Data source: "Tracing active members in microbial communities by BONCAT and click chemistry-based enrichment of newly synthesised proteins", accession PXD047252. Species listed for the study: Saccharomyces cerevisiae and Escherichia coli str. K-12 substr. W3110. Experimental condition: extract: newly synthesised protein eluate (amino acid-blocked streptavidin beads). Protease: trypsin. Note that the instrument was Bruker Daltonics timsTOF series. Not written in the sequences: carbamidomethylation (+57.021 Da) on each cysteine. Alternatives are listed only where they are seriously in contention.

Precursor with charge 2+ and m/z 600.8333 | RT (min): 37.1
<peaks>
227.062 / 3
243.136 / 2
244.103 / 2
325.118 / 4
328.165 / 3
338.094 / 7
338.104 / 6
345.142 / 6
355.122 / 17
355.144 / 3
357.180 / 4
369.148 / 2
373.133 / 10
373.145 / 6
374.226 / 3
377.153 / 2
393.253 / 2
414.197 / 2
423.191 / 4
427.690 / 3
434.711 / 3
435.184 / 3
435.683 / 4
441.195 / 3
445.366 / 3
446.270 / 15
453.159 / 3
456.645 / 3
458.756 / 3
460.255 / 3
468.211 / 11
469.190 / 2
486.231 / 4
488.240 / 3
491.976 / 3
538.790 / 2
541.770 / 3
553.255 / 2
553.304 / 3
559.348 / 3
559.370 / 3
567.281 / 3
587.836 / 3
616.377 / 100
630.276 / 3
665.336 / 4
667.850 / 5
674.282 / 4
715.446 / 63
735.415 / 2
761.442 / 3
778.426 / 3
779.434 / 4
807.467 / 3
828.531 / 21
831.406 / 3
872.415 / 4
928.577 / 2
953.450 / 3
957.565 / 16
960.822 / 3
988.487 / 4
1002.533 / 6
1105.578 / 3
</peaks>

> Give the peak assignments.
y_4 at 446.270; y_5 +I at 559.348; y_6 +G at 616.377; y_7 +V at 715.446; y_8 +L at 828.531; y_9 +E at 957.565; b_3 +ENE at 373.133; b_2-NH3 at 227.062; b_3-H2O at 355.122; b_4-H2O at 468.211; b_4-NH3 at 469.190; b_5-H2O at 567.281; a_3 at 345.142

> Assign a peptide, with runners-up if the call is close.
ENELVGIITGR
Estimated probability: 0.99

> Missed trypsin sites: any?
Zero missed sites.